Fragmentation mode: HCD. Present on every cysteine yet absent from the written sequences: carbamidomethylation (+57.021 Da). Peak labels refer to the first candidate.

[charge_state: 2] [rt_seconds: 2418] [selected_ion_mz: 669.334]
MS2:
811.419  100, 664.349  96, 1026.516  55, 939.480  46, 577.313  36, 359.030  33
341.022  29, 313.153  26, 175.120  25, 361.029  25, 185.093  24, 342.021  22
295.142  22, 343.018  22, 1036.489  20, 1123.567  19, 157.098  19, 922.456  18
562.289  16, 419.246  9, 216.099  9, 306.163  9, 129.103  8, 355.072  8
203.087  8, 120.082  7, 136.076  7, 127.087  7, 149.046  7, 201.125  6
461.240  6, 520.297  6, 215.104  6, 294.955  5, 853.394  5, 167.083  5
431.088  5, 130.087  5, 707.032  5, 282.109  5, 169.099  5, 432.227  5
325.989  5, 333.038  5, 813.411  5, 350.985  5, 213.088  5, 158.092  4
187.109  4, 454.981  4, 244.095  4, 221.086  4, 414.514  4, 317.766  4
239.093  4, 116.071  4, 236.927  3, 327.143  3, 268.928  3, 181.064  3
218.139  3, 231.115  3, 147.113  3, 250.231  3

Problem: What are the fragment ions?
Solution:
175.120 y1 +R
306.163 y2 +M
419.246 y3 +L
520.297 y4 +T
577.313 y5 +G
664.349 y6 +S
811.419 y7 +F
939.480 y8 +Q
1026.516 y9 +S
1123.567 y10 +P
562.289 y10 2+
215.104 b2 +VD
158.092 y1-NH3
922.456 y8-NH3
461.240 y8-H2O 2+
187.109 a2
157.098 int(PS-CO)
167.083 int(PS-H2O)
185.093 int(PS)
213.088 int(DP)
216.099 int(SQ)
295.142 int(PSQ-H2O)
313.153 int(PSQ)
120.082 Imm-F

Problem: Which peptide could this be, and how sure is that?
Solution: VDPSQFSGTLMR
Confidence: 0.99

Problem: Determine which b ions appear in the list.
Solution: b2.

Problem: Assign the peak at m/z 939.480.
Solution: The signal at m/z 939.480 is annotated y8: the last 8 residues (QFSGTLMR), charge 1+.